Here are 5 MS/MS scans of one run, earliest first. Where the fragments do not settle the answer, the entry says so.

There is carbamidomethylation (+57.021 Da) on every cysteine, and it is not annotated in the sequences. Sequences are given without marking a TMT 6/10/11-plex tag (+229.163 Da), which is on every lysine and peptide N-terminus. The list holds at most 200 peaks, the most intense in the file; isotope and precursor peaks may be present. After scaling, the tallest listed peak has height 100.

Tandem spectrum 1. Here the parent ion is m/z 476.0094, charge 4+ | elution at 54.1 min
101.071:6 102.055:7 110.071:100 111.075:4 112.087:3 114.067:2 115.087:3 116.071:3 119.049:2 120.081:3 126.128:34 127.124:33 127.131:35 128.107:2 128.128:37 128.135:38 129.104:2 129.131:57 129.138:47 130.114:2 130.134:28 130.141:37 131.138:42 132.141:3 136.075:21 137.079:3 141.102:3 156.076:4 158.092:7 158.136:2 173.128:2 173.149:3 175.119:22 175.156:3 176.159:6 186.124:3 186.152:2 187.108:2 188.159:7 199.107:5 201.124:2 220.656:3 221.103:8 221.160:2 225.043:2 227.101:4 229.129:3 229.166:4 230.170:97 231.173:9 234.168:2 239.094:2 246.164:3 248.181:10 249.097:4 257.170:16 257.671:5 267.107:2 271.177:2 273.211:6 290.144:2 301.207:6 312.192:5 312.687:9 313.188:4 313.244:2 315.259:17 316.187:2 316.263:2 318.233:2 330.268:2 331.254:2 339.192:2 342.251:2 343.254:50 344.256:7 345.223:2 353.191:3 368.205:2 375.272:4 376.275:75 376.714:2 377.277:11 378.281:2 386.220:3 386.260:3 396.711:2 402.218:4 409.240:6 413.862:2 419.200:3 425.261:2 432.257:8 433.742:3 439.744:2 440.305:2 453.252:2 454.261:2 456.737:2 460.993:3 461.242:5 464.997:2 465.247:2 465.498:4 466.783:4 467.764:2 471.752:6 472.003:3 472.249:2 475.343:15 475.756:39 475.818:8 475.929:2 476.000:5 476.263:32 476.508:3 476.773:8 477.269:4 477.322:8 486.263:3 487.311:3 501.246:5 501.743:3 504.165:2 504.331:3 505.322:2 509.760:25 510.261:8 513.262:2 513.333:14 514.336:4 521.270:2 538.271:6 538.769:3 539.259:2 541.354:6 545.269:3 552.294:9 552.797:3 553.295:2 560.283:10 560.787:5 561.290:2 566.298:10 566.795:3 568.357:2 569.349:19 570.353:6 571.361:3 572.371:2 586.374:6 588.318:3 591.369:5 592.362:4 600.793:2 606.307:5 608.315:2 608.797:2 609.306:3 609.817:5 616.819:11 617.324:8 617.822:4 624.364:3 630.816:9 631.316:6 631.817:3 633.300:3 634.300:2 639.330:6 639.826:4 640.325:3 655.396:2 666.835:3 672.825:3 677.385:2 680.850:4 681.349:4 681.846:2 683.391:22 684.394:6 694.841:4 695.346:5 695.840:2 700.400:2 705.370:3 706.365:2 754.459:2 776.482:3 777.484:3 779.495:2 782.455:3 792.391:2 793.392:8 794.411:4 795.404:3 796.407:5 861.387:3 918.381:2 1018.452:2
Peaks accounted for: 101.07 imm(Q), 102.06 imm(E), 110.07 imm(H), 111.08 imm(H) isotope, 126.13 reporter ion, 127.12 reporter ion, 127.13 reporter ion, 128.13 reporter ion, 128.14 reporter ion, 129.13 reporter ion, 129.14 reporter ion, 130.13 reporter ion, 130.14 reporter ion, 131.14 reporter ion, 132.14 reporter ion isotope, 173.13 int(VT-CO), 199.11 int(TP), 201.12 int(VT), 227.10 int(PE), 230.17 intact tag, 231.17 intact tag isotope, 257.17 y2++, 257.67 y2++ isotope, 312.69 y3-NH3++, 313.19 y3-NH3++ isotope, 315.26 a1, 316.26 a1 isotope, 343.25 b1, 344.26 b1 isotope, 376.28 y1, 376.71 y4-H2O++, 377.28 y1 isotope, 378.28 y1 2nd isotope, 440.31 b2, 471.75 precursor-NH3++++, 472.00 precursor-NH3++++ isotope, 472.25 precursor-NH3++++ 2nd isotope, 501.25 y6-NH3++, 501.74 y6-NH3++ isotope, 509.76 y6++, 510.26 y6++ isotope, 513.33 y2, 514.34 y2 isotope, 541.35 a3, 560.28 y7++, 560.79 y7++ isotope, 561.29 y7++ 2nd isotope, 569.35 b3, 570.35 b3 isotope, 571.36 b3 2nd isotope, 609.82 y8++, 624.36 y3-NH3, 655.40 a4, 666.84 y9++, 683.39 b4, 684.39 b4 isotope, 754.46 a5, 782.46 b5
Top candidate: LPENVTPEEQHK with a sodium ion in place of a proton (+21.982 Da); the site is not settled
Probability: 0.90

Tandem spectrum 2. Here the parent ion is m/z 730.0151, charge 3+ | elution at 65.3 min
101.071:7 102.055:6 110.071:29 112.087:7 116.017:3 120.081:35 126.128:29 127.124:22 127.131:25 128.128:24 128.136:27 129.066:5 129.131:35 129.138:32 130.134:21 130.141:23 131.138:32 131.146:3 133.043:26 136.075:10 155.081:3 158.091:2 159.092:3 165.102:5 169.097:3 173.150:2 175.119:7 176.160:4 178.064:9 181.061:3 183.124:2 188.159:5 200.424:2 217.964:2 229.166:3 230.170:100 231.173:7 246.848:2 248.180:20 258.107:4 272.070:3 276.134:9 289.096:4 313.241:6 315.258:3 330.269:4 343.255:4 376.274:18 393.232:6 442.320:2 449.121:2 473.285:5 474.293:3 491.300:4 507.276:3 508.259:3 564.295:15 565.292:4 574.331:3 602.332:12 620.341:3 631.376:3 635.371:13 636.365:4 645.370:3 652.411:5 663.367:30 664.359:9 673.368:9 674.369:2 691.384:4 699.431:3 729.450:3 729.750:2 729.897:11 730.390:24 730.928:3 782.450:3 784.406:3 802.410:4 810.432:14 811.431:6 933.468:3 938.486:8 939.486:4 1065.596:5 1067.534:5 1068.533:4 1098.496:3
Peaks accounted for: -
Top candidate: unidentified

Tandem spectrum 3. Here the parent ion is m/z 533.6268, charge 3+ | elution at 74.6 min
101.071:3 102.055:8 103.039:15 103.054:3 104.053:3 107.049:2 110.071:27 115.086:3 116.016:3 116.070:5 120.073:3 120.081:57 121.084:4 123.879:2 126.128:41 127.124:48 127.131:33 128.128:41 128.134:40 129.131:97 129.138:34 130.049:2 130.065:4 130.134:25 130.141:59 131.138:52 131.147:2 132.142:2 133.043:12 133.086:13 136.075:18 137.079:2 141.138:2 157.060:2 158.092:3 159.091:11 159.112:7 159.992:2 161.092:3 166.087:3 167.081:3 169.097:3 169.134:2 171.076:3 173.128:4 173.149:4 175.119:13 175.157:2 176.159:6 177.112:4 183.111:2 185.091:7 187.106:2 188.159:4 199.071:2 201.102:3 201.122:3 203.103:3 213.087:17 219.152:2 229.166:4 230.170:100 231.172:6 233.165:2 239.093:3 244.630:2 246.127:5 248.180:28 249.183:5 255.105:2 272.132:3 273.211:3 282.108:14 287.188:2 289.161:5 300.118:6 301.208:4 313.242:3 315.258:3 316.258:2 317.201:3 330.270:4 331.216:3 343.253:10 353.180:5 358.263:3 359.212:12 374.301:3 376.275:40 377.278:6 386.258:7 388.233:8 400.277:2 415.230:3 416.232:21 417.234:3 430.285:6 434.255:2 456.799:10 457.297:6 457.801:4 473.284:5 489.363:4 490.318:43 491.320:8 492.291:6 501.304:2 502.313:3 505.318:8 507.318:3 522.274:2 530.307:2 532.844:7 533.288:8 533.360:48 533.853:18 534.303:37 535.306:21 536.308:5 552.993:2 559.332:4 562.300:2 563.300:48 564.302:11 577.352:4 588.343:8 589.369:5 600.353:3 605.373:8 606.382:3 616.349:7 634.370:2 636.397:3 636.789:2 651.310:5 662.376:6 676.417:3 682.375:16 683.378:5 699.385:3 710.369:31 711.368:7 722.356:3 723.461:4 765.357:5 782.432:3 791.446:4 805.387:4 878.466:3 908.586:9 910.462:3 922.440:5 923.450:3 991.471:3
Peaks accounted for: 102.06 imm(E), 120.08 imm(F), 121.08 imm(F) isotope, 126.13 reporter ion, 127.12 reporter ion, 127.13 reporter ion, 128.13 reporter ion, 128.13 reporter ion, 129.13 reporter ion, 129.14 reporter ion, 130.13 reporter ion, 130.14 reporter ion, 131.14 reporter ion, 131.15 reporter ion, 132.14 reporter ion isotope, 230.17 intact tag, 231.17 intact tag isotope, 282.11 int(PDS-H2O), 300.12 int(PDS), 331.22 a1, 358.26 y1-H2O, 359.21 b1, 376.28 y1, 377.28 y1 isotope, 416.23 b2, 417.23 b2 isotope, 490.32 y2, 491.32 y2 isotope, 533.29 precursor+++, 563.30 b3, 564.30 b3 isotope, 676.42 y4, 682.38 a4, 683.38 a4 isotope, 710.37 b4, 711.37 b4 isotope, 791.45 y5, 922.44 b6, 923.45 b6 isotope, 991.47 b7-H2O
Top candidate: EGFFPDSVNK isolated at M+1
Probability: 0.99

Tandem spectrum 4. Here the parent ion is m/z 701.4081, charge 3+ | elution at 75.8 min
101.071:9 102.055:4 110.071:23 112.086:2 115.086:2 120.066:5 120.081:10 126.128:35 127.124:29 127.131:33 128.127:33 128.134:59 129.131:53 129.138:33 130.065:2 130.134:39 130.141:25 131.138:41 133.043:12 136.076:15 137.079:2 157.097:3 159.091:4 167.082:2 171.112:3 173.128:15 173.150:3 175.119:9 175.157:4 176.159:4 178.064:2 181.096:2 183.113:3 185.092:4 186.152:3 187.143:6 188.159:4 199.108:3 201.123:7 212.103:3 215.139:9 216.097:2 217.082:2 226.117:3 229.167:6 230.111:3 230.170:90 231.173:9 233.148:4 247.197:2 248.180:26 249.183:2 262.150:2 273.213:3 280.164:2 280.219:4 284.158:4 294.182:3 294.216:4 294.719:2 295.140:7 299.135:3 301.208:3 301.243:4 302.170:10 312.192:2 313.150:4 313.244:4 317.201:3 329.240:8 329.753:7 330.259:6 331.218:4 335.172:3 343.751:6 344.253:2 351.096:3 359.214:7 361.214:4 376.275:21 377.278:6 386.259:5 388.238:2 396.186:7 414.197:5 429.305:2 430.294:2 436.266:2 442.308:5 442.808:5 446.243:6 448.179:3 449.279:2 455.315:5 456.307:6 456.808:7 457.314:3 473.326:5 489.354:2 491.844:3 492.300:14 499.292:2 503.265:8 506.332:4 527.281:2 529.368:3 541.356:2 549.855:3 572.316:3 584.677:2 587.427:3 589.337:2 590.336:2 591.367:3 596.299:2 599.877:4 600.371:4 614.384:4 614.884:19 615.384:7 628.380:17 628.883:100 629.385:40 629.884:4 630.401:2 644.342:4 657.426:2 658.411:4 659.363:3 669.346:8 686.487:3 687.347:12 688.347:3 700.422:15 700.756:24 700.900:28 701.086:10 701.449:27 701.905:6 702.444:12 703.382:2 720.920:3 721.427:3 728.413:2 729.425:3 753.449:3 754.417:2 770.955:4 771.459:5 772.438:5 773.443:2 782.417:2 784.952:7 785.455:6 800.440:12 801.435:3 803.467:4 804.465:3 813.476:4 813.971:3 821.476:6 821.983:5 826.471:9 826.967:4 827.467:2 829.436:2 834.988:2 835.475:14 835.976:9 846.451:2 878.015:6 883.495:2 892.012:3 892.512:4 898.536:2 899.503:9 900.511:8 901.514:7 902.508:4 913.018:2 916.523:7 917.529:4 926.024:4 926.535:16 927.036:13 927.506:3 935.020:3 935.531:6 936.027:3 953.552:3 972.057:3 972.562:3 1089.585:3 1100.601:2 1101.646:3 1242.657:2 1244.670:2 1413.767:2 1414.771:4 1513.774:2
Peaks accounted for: 101.07 imm(Q), 102.06 y1-H2O, 120.07 y1, 126.13 reporter ion, 127.12 reporter ion, 127.13 reporter ion, 128.13 reporter ion, 128.13 reporter ion, 129.13 reporter ion, 129.14 reporter ion, 130.13 reporter ion, 130.14 reporter ion, 131.14 reporter ion, 215.14 y2-H2O, 230.17 intact tag, 231.17 intact tag isotope, 233.15 y2, 295.14 int(PSQ-H2O), 302.17 y3-H2O, 313.15 int(PSQ), 331.22 a1, 359.21 b1, 414.20 int(PSQT), 446.24 b2, 503.27 b3, 527.28 int(PSQTL), 628.88 b8++, 629.39 b8++ isotope, 629.88 b8++ 2nd isotope, 669.35 b5-H2O, 687.35 b5, 688.35 b5 isotope, 720.92 b10++, 721.43 b10++ isotope, 772.44 a6, 773.44 a6 isotope, 782.42 b6-H2O, 784.95 b11++, 785.46 b11++ isotope, 800.44 b6, 826.47 b12-H2O++, 826.97 b12-H2O++ isotope, 827.47 b12-H2O++ 2nd isotope, 829.44 y8-NH3, 835.48 b12++, 835.98 b12++ isotope, 846.45 y8, 883.50 b13-NH3++, 892.01 b13++, 892.51 b13++ isotope, 899.50 b7, 900.51 b7 isotope, 901.51 b7 2nd isotope, 926.54 b14-H2O++, 927.04 b14-H2O++ isotope, 935.53 b14++, 936.03 b14++ isotope
Top candidate: ESGPSLVKPSQTLSLT
Probability: 0.99

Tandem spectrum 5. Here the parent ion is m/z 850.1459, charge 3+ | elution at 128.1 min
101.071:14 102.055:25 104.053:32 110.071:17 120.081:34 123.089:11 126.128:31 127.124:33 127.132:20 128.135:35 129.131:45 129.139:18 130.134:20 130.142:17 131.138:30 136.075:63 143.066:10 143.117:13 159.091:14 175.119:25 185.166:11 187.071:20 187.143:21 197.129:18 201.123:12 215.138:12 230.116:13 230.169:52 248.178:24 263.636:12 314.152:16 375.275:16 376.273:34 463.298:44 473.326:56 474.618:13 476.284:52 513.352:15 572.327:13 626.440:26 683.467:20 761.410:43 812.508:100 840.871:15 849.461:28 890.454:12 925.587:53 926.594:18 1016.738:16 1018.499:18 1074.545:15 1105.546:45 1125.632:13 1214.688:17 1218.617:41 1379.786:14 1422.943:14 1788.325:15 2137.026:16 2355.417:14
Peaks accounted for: 101.07 imm(Q), 102.06 imm(E), 104.05 imm(M), 126.13 reporter ion, 127.12 reporter ion, 127.13 reporter ion, 128.14 reporter ion, 129.13 reporter ion, 129.14 reporter ion, 130.13 reporter ion, 130.14 reporter ion, 131.14 reporter ion, 175.12 y1, 187.07 int(GE), 187.14 int(LT-CO), 197.13 int(LT-H2O), 201.12 int(LS), 215.14 int(LT), 230.17 intact tag, 476.28 y4, 513.35 b3, 626.44 b4, 683.47 b5, 761.41 y7, 812.51 b6, 890.45 y8, 925.59 b7, 926.59 b7 isotope, 1018.50 y9, 1074.55 y20++, 1105.55 y10, 1218.62 y11
Top candidate: GLLIGEIM(ox)SAVLSQEGIDSLTR isolated at M+1
Probability: 0.90

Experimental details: Source organism: Bos taurus. The study asks how the plasma proteome of dairy cows changes during the transition from late pregnancy to early lactation, and whether it differs between over-conditioned (high body condition score) and normal cows. Plasma from 5 cows per group at days -49, +7 and +21 relative to calving was measured by TMT 10plex quantitative proteomics, with a pooled internal standard in each plex. Proteins were proteolysed with trypsin. Instrument of acquisition: Q Exactive Plus.